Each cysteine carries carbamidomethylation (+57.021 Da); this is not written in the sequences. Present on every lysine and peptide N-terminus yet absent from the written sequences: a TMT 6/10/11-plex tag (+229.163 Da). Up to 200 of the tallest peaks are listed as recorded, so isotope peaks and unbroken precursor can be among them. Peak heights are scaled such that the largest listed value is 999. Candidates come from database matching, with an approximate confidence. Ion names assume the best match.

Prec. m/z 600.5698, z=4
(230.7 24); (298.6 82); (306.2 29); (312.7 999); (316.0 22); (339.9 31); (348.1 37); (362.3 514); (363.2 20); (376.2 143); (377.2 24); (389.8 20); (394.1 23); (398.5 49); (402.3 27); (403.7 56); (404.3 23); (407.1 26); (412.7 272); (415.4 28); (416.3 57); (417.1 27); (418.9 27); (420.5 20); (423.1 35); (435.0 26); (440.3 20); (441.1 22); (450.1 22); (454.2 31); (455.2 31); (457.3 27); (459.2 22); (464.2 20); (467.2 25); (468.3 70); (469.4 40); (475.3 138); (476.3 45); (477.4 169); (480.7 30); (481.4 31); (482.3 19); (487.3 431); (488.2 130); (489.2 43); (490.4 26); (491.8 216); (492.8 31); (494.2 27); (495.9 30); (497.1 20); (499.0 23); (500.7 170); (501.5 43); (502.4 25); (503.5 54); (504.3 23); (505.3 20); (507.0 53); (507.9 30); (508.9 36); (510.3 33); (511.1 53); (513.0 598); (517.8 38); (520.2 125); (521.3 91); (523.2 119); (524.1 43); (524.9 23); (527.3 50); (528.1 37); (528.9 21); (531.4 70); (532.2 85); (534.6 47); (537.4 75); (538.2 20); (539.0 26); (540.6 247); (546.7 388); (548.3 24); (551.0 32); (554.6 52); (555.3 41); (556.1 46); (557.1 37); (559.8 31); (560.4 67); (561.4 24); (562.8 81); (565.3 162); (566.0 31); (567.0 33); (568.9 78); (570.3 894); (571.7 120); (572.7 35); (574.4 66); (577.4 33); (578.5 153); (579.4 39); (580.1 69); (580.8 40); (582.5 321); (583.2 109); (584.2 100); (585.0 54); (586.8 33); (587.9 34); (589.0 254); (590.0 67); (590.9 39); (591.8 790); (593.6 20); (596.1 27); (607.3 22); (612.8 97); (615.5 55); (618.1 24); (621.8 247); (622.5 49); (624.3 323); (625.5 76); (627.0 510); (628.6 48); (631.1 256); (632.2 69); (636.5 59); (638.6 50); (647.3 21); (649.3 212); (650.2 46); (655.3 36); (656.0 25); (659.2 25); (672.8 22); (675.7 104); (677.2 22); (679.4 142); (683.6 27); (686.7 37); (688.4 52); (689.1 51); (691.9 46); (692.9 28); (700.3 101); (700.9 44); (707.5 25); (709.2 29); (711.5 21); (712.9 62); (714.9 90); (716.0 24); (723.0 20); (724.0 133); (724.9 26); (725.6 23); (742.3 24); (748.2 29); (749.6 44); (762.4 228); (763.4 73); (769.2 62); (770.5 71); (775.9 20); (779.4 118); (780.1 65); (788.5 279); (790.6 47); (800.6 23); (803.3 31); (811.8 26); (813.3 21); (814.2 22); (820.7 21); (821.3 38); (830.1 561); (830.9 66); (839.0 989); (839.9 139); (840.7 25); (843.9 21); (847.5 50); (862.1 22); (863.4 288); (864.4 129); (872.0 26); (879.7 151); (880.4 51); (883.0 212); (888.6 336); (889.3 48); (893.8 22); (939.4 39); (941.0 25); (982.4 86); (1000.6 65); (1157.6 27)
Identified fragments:
520.2,y4
649.3,y5
762.4,y6
863.4,y7
631.1,y10(2+)
724.0,y12(2+)
788.5,y13(2+)
839.0,y14(2+)
888.6,y15(2+)
416.3,b2
487.3,b3
624.3,b4
312.7,b4(2+)
362.3,b5(2+)
412.7,b6(2+)
477.4,b7(2+)
570.3,b9(2+)
627.0,b10(2+)
700.3,b11(2+)
546.7,b13(3+)
565.3,y9-H2O(2+)
679.4,y11-H2O(2+)
714.9,y12-H2O(2+)
779.4,y13-H2O(2+)
830.1,y14-H2O(2+)
513.0,b8(2+) or b12(3+)
488.2,b3 13C
625.5,b4 13C
650.2,y5 13C
763.4,y6 13C
864.4,y7 13C
Proposed peptide: SVAHVTEADLFHTIETLMR (almost certain, 99%)
Modified residues: only the fixed ones | Formula: C103[13C]4H172N27[15N]O32S | Mass error: -0.7 ppm | Share of listed intensity explained: 51% | Bonds covered: 13 of 18 | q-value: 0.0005 | Measured neutral mass: 2398.250 Da | Residues whose order the peaks leave open: S1-V2, A8-D9, T16-R19

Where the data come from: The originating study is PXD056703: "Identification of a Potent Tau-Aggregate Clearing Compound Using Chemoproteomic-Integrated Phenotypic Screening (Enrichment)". The sample was sourced from Homo sapiens. Recorded for this sample: strain: SH-SY5Y; material: cell lysate; extract: streptavidin enrichment of probe-labelled proteins. Protein cleavage by trypsin. Fragmentation by CID; spectra measured on Orbitrap Fusion Lumos. MS2 resolution: low (0.5 m/z tolerance).